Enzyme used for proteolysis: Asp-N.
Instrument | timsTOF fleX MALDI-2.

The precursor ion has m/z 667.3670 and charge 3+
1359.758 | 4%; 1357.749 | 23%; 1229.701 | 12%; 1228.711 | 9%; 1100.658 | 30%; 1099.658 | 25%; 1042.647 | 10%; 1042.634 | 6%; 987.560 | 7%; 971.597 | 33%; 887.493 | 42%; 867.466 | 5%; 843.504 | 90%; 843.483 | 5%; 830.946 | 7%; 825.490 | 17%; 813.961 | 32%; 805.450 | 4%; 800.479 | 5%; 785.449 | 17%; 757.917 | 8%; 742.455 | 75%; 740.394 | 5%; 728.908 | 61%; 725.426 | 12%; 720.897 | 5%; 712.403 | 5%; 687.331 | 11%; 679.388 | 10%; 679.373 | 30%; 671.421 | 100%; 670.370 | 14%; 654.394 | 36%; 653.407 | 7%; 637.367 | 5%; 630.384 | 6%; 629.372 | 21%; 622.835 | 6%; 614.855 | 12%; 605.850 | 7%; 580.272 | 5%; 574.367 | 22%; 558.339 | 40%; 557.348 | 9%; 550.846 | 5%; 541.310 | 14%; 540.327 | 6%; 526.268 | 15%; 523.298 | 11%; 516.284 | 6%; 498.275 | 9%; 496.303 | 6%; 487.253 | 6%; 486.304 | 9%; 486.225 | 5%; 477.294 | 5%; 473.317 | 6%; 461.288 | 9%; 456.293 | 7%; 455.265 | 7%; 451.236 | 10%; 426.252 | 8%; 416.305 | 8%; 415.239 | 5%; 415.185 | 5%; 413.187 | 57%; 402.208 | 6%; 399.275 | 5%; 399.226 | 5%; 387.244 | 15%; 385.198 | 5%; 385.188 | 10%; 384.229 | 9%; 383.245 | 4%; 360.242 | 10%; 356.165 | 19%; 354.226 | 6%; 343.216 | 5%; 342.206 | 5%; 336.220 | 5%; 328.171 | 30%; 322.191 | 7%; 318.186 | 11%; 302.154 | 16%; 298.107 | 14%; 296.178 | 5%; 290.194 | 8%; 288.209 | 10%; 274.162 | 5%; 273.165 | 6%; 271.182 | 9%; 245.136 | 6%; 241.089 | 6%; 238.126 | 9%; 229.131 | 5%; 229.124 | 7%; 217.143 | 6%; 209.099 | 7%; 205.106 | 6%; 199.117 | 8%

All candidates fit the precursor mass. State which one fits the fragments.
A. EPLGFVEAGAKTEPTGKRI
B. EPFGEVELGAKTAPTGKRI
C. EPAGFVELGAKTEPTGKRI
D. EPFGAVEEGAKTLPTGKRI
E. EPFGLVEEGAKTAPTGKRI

Select E (EPFGLVEEGAKTAPTGKRI). Matched b and y ions stand at 13 for A, 14 for B, 7 for C, 8 for D and 18 for E.

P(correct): 99%
Peak annotations: 356.17 = b3-18 | 399.23 = int(GLVE) | 399.28 = y3-17 | 413.19 = b4-18 | 415.19 = int(VEEG) | 416.31 = y3 | 456.29 = y4-17 | 473.32 = y4 | 477.29 = y9-18^2 | 486.30 = y9^2 | 526.27 = b5-18 | 540.33 = int(PTGKR) | 557.35 = y5-17 | 574.37 = y5 | 605.85 = y12-18^2 | 614.86 = y12^2 | 653.41 = y6-18 | 654.39 = y6-17 | 670.37 = y13-18^2 | 671.42 = y6 | 679.37 = y13^2 | 725.43 = y7-17 | 728.91 = y14^2 | 742.46 = y7 | 785.45 = y15^2 | 805.45 = y16-17^2 | 813.96 = y16^2 | 825.49 = y8-18 | 843.50 = y8 | 887.49 = y17^2 | 971.60 = y9 | 1042.63 = y10 | 1099.66 = y11 | 1100.66 = y11 13C | 1228.71 = y12 | 1357.75 = y13